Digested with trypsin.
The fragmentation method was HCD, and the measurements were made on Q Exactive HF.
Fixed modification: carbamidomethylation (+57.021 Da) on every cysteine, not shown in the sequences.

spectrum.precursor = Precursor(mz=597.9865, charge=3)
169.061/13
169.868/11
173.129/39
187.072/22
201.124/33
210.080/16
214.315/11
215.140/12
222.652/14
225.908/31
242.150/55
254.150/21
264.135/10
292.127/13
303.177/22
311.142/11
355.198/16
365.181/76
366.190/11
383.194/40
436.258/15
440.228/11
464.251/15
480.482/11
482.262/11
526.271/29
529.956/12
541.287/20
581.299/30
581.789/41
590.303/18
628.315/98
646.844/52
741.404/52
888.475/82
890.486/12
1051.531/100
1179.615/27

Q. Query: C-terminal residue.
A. Residue: arginine (R).

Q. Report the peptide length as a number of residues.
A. Residues: 16.

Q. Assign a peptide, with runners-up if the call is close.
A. {"EGLTVLQYFISTHGAR": "firm, 99%"}

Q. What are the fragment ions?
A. 169.061 b2-H2O+, 173.129 int(TV-CO), 187.072 b2+, 201.124 int(TV), 215.140 int(LT), 242.150 int(LQ), 264.135 int(QY-CO), 292.127 int(QY), 303.177 y3+, 311.142 int(YF), 383.194 b4-H2O+, 440.228 y4+, 482.262 b5-H2O+, 526.271 y9++, 541.287 y5+, 581.299 y10-H2O++, 581.789 y10-NH3++, 590.303 y10++, 628.315 y6+, 646.844 y11++, 741.404 b7+, 888.475 y8+, 1051.531 b9+

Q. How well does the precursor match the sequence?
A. The calculated m/z is 597.9845, so the error is +3.4 ppm.

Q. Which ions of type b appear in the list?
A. b2, b7 and b9.